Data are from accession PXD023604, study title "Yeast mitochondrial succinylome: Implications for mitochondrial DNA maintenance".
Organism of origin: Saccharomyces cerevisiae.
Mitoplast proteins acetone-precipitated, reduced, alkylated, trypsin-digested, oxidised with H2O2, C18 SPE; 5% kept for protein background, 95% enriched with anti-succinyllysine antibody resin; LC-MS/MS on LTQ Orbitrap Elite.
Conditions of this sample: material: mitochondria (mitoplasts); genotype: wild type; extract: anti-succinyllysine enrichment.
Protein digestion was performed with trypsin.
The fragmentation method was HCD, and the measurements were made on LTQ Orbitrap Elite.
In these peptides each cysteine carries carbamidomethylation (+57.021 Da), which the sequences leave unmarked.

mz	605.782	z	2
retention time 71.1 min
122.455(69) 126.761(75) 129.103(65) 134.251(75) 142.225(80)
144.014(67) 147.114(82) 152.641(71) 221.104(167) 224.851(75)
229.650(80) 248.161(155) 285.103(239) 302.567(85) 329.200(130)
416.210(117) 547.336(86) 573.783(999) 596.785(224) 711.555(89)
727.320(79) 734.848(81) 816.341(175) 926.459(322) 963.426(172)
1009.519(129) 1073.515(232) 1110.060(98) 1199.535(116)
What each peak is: {"y1-H2O": 129.103, "y1": 147.114, "b2-CH4SO": 221.104, "y2": 248.161, "b2": 285.103, "parent-CH4SO 2+": 573.783, "parent-H2O 2+": 596.785, "b7": 816.341, "y8": 926.459, "y9": 1073.515}
Proposed sequence: HM[Oxidation]TFGPEFTK
Estimated probability: 99%
Modifications: oxidation on M2 | Molecular formula: C55H79N13O16S | Monoisotopic mass: 1209.5488 Da | Matched intensity: 60% | Backbone bonds with an ion: 5 of 9 | Species: Saccharomyces cerevisiae | Measured neutral mass: 1209.549 Da